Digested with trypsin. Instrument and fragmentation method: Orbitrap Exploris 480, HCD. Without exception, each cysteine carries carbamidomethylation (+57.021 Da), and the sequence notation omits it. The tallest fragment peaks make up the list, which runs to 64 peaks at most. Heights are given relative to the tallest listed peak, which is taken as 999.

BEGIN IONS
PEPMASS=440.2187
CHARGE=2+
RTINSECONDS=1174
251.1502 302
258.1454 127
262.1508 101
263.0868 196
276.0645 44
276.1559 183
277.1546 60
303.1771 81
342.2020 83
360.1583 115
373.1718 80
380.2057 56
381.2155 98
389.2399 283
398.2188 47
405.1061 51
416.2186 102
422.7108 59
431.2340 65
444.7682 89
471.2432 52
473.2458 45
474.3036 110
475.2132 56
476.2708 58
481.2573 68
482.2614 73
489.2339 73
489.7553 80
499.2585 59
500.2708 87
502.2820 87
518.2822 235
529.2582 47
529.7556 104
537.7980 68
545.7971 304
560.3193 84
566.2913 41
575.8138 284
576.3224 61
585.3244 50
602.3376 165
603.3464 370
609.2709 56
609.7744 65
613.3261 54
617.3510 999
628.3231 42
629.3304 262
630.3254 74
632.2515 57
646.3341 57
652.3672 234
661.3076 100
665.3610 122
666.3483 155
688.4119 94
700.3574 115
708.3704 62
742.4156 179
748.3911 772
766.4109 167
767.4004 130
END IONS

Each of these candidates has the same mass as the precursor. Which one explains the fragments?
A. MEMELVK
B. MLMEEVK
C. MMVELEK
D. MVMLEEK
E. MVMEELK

Result: C, MMVELEK.

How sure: 0.99
Labelled peaks:
258.15 → y2-H2O
263.09 → b2
276.16 → y2
342.20 → internal VEL
360.16 → internal MVE
389.24 → y3
471.24 → internal VELE
473.25 → internal MVEL
500.27 → y4-H2O
518.28 → y4
617.35 → y5
748.39 → y6
Apparently also in the isolation window: HLFTFSK [z=2] - b2 251.15, y3 381.22, b3 398.22, y4 482.26, y5 629.33, b5 646.33, y6 742.42